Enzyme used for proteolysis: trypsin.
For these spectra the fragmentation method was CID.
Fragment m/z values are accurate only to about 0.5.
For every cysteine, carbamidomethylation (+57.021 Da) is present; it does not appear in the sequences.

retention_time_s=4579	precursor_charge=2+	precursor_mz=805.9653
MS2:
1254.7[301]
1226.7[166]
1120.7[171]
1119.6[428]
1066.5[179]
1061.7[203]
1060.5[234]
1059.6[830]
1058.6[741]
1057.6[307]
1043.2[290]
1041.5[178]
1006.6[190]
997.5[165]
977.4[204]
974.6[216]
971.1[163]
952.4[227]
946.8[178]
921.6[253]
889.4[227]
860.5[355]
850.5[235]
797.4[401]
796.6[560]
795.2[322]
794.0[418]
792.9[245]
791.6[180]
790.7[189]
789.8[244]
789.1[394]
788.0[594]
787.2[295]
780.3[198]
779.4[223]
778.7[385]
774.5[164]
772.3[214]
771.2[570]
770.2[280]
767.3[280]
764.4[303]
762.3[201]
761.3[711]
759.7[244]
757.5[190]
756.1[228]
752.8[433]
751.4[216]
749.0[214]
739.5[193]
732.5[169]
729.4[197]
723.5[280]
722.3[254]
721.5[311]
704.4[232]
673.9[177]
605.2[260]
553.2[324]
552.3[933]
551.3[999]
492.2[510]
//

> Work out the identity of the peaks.
m/z 492.2: y4
m/z 605.2: y5
m/z 704.4: y6
m/z 761.3: y7
m/z 860.5: y8
m/z 1254.7: y12
m/z 751.4: b7
m/z 850.5: b8
m/z 1006.6: b10
m/z 1119.6: b11
m/z 889.4: b9-H2O
m/z 762.3: y7 iso1
m/z 1120.7: b11 iso1

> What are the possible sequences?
{"IENPIAIVGVIGPYR": 0.99}

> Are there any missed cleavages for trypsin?
Missed cleavages: none.

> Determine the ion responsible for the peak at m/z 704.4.
Ion y6 is the peak at m/z 704.4: the last 6 residues (VIGPYR), charge 1+.

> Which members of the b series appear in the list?
b7, b8, b10 and b11.

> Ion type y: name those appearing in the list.
y4, y5, y6, y7, y8 and y12.